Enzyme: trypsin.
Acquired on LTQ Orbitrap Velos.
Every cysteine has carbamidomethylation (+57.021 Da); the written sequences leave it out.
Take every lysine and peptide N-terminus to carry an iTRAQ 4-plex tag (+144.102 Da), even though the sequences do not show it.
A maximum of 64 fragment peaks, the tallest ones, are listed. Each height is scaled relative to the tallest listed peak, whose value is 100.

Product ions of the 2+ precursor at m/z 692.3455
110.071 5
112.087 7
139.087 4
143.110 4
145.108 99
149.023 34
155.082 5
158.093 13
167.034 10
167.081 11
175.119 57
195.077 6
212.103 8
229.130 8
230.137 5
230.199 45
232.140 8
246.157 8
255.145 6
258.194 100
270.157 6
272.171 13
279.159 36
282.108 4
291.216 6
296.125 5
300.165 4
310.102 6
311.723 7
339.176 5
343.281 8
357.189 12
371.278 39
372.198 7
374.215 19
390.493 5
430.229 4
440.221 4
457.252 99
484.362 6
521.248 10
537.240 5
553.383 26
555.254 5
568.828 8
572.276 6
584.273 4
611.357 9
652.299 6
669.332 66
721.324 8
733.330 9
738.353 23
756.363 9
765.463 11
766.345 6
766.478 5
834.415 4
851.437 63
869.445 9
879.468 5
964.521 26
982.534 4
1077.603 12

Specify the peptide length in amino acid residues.
Number of residues: 10.

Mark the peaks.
{"y1 +R": 175.119, "y2 +A": 246.157, "y3 +Q": 374.215, "y4 +M(+15.99)": 521.248, "y6 +PD": 733.330, "b1 +L": 258.194, "b2 +I": 371.278, "b3 +L": 484.362, "y1-17": 158.093, "y2-17": 229.130, "y3-17": 357.189, "y4-64": 457.252, "y5-64": 572.276, "y6-64": 669.332, "b4-98": 553.383, "b6-98": 765.463, "a1": 230.199, "a2": 343.281, "imm R-17": 112.087, "intact tag": 145.108, "b6-98 iso1": 766.478}

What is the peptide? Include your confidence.
#1 LILS(+79.97)PDM(+15.99)QAR - 99%

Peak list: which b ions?
b1, b2 and b3.

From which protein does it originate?
Helicase SRCAP (SRCAP, Q6ZRS2), residues 1169 to 1178.

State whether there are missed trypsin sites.
Missed cleavages: none.

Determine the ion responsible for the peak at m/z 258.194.
What appears at m/z 258.194 is b1, namely the first residue (L), charge 1+.